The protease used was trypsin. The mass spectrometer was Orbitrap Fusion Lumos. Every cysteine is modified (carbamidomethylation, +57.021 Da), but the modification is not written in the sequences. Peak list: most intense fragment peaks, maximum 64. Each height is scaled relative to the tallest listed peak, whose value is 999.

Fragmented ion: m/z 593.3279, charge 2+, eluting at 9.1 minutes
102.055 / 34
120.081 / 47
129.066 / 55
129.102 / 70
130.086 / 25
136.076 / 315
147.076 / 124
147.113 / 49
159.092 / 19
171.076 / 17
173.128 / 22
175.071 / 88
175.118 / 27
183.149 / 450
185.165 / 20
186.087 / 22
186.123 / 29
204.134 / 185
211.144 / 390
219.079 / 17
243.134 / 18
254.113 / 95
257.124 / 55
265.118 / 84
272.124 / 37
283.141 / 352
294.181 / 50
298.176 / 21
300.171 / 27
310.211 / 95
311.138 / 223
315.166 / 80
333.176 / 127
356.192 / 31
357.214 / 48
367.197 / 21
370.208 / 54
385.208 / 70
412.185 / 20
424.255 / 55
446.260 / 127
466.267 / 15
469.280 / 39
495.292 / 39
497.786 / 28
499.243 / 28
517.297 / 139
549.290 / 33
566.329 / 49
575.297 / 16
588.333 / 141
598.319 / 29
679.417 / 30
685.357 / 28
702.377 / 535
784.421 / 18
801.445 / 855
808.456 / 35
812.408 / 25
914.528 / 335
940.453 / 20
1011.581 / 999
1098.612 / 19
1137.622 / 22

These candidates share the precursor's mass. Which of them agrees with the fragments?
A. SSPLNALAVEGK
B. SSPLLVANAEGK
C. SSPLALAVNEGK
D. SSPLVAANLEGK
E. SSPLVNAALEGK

Candidate E.

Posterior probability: 0.99
What each peak is:
1011.581	y(10)
801.445	y(8)
702.377	y(7)
183.149	int PL-CO
211.144	int PL
914.528	y(9)
204.134	y(2)
588.333	y(6)
517.297	y(5)
446.260	y(4)
333.176	y(3)
147.076	a(2)
254.113	b(3)-H2O
310.211	int PLV
175.071	b(2)
315.166	y(3)-H2O
129.102	y(1)-H2O
385.208	b(4)
257.124	int NAA
424.255	int PLVN
370.208	int NAAL
147.113	y(1)
566.329	int PLVNAA
357.214	a(4)
495.292	int PLVNA
272.124	b(3)
102.055	immonium E
356.192	int VNAA
598.319	b(6)
186.123	y(2)-H2O
685.357	y(7)-NH3
497.786	y(10)-NH3²⁺
130.086	y(1)-NH3
186.087	int NA
367.197	b(4)-H2O
298.176	int SPL
1098.612	y(11)
784.421	y(8)-NH3
243.134	int LE
466.267	b(5)-H2O